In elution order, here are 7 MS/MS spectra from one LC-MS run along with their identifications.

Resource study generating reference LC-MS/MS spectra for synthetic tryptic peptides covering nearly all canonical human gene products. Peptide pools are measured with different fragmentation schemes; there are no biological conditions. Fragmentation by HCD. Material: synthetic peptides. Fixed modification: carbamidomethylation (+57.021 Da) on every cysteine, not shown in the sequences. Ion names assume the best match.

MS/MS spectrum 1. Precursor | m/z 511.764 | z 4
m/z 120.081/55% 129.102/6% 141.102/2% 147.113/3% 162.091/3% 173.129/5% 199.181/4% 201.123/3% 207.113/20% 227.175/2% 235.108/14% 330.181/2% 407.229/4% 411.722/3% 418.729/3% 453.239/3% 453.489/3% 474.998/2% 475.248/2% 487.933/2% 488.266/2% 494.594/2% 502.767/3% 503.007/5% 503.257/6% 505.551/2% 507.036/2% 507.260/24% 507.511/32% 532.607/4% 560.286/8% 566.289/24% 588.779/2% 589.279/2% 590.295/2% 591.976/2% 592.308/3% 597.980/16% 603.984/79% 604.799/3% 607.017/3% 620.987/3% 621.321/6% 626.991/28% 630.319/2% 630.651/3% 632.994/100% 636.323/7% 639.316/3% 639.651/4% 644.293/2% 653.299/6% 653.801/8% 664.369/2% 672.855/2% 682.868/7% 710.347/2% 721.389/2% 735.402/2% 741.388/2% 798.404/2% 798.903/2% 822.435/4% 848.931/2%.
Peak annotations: y1 147.11; y3 407.23; y5 664.37; y6 735.40; y7^2+ 418.73; y11^2+ 672.86; y12^2+ 741.39; y12^3+ 494.59; y13^2+ 798.40; y13^3+ 532.61; y14^2+ 848.93; y14^3+ 566.29; y15^3+ 603.98; y15^4+ 453.24; y16^3+ 632.99; y16^4+ 475.00; b2 235.11; b10^2+ 604.80; y1-H2O 129.10; b3-H2O 330.18; a2 207.11; precursor-H2O^4+ 507.26; precursor-NH3^4+ 507.51; internal SL-CO 173.13; internal SL 201.12; imm(F) 120.08; y15^4+ isotope 453.49; y16^4+ isotope 475.25; y13^2+ isotope 798.90
Proposed peptide: FSLTNHQRSHTAEKPYK
Probability: 99%
Runners-up: n/a
Monoisotopic mass: 2043.0286 Da

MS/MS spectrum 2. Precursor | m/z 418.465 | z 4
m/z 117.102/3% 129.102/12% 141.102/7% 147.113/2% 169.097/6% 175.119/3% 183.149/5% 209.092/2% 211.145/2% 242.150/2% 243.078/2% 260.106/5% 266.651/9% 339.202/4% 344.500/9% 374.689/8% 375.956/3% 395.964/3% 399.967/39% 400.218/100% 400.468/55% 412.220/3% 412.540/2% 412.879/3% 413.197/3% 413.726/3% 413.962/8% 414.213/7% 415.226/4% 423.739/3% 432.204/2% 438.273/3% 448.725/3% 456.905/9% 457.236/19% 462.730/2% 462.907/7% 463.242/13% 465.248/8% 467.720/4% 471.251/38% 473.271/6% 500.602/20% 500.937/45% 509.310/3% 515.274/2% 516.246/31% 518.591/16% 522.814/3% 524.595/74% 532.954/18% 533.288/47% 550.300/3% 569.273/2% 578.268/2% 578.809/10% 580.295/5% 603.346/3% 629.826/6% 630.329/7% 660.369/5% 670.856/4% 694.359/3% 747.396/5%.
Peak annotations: y1 175.12; y5 603.35; y6 660.37; y7 747.40; y11^3+ 400.22; y13^2+ 670.86; y14^3+ 471.25; y15^3+ 524.60; b2 260.11; b9^2+ 462.73; b12^2+ 578.27; precursor-H2O^4+ 413.96; precursor-NH3^4+ 414.21
Proposed peptide: VCAAARGTHSGSVLER
Probability: 99%
Runners-up: n/a
Monoisotopic mass: 1669.8318 Da

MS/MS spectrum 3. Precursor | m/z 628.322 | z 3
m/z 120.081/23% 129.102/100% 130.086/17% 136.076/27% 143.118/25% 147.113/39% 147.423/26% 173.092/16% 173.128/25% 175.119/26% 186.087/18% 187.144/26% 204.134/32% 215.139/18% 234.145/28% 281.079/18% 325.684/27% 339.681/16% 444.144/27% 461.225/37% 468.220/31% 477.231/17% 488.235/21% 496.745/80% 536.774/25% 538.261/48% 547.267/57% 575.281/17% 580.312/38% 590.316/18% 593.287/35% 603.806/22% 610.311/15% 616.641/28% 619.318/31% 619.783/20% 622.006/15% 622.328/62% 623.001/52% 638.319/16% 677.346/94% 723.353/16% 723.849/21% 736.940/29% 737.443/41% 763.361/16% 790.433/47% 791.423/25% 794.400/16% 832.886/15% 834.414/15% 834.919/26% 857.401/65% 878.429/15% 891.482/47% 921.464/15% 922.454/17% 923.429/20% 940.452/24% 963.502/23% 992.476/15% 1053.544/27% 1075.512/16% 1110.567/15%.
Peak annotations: y1 147.11; y2 234.15; y4 477.23; y5 590.32; y6 677.35; y7 790.43; y8 891.48; y15^2+ 834.41; b4 468.22; b6^2+ 339.68; b8^2+ 461.23; b9 992.48; b9^2+ 496.75; b10^2+ 547.27; b11^2+ 603.81; y1-H2O 129.10; y1-NH3 130.09; b10-H2O 1075.51; b10-H2O^2+ 538.26; b12-H2O^2+ 638.32; y15^2+ isotope 834.92
Proposed peptide: KSDHPINEATISIENSK
Probability: 99%
Runners-up: n/a
Monoisotopic mass: 1881.9432 Da

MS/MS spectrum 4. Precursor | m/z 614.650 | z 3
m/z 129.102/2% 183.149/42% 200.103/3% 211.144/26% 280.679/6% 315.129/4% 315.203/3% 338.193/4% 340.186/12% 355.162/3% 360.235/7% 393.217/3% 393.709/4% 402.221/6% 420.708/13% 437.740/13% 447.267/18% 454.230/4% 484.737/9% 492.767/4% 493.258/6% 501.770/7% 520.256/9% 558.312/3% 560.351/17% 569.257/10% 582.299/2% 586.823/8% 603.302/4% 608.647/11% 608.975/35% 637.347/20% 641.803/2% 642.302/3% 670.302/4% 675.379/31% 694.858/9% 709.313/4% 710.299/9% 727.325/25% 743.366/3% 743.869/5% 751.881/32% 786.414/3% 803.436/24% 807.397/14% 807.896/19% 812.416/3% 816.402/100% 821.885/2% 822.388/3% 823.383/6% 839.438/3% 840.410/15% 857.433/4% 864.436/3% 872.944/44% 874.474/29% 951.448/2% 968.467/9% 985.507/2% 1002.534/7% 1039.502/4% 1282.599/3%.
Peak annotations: y3 360.24; y4 447.27; y5 560.35; y5^2+ 280.68; y6 675.38; y6^2+ 338.19; y7 803.44; y7^2+ 402.22; y8 874.47; y8^2+ 437.74; y9 1002.53; y9^2+ 501.77; y10^2+ 558.31; y11^2+ 586.82; y12^2+ 637.35; y13^2+ 694.86; y14^2+ 751.88; y15^2+ 816.40; y16^2+ 872.94; y16^3+ 582.30; b2 211.14; b3 340.19; b4 454.23; b5 569.26; b6 670.30; b7 727.33; b8 840.41; b9 968.47; b10 1039.50; b12 1282.60; y1-H2O 129.10; y7-NH3 786.41; y7-H2O^2+ 393.22; y7-NH3^2+ 393.71; y9-NH3 985.51; y9-H2O^2+ 492.77; y9-NH3^2+ 493.26; y14-NH3^2+ 743.37; y15-H2O^2+ 807.40; y15-NH3^2+ 807.90; y16-NH3^2+ 864.44; b7-H2O 709.31; b7-NH3 710.30; b8-NH3 823.38; b9-NH3 951.45; a2 183.15; a8 812.42; precursor-H2O^3+ 608.65; precursor-NH3^3+ 608.98; internal QA 200.10; internal AQD 315.13; y14-NH3^2+ isotope 743.87
Proposed peptide: PLENDTGLQAQDISGRK
Probability: 99%
Runners-up: n/a
Monoisotopic mass: 1840.9279 Da

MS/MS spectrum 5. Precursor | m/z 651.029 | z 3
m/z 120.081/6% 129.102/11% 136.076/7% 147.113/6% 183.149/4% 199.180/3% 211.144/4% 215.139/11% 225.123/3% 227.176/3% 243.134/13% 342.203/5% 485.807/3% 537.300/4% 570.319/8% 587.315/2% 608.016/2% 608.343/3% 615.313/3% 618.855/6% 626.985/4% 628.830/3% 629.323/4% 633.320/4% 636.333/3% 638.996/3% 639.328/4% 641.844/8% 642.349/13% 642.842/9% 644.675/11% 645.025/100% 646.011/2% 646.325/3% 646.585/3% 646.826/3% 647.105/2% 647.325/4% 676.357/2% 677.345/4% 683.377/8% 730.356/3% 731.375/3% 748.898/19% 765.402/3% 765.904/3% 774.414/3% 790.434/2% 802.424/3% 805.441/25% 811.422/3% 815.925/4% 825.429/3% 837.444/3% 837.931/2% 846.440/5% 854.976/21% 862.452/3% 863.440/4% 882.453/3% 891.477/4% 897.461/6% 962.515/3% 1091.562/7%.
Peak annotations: y1 147.11; y9^2+ 485.81; y11^2+ 618.86; y12^2+ 683.38; y13^2+ 748.90; y14^2+ 805.44; y14^3+ 537.30; y15^2+ 854.98; y15^3+ 570.32; y16^3+ 608.02; b2 243.13; b3 342.20; b15^2+ 846.44; y1-H2O 129.10; b2-H2O 225.12; b15-H2O^2+ 837.44; b15-NH3^2+ 837.93; a2 215.14; precursor-H2O^3+ 645.03
Proposed peptide: ELVLMEHEGRDVVIALK
Probability: 99%
Runners-up: n/a
Monoisotopic mass: 1950.0608 Da

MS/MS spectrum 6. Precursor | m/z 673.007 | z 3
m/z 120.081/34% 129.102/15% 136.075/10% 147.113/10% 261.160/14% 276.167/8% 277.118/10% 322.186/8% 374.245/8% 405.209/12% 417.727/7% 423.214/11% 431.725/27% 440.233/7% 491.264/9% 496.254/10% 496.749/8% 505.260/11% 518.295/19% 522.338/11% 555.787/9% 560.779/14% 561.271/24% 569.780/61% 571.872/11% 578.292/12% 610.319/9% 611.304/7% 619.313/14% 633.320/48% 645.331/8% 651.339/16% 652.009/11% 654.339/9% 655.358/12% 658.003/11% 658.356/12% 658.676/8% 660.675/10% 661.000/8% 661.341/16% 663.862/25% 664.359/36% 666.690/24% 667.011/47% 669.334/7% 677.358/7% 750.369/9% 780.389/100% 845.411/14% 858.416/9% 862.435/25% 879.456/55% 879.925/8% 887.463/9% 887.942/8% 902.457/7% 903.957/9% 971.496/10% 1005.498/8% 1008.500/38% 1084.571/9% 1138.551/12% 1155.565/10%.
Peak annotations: y2 276.17; y3 405.21; y4 518.30; y5 633.32; y6 780.39; y7 879.46; y7^2+ 440.23; y8 1008.50; y9 1155.57; b5 578.29; b6 677.36; b8 862.44; b8^2+ 431.73; b9^2+ 505.26; b10 1138.55; b10^2+ 569.78; b11^2+ 619.31; b13^2+ 750.37; b5-NH3 561.27; b8-NH3 845.41; b8-NH3^2+ 423.21; b9-H2O^2+ 496.25; b9-NH3^2+ 496.75; b10-H2O^2+ 560.78; precursor-H2O^3+ 667.01; internal FE 277.12; imm(F) 120.08; imm(Y) 136.08
Proposed peptide: QSKYAVNAFEVFDIETR
Probability: 99%
Runners-up: n/a
Monoisotopic mass: 2015.9953 Da

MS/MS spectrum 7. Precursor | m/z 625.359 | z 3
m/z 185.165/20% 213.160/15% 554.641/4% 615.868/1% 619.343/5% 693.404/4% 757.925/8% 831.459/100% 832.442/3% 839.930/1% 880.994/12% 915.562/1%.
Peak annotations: y9 915.56; y13^2+ 693.40; y14^2+ 757.93; y15^2+ 831.46; y15^3+ 554.64; y16^2+ 880.99; b2 213.16; a2 185.17
Proposed peptide: IVFEDELLSQALLGAKK
Probability: 90%
Runners-up: n/a
Monoisotopic mass: 1873.0561 Da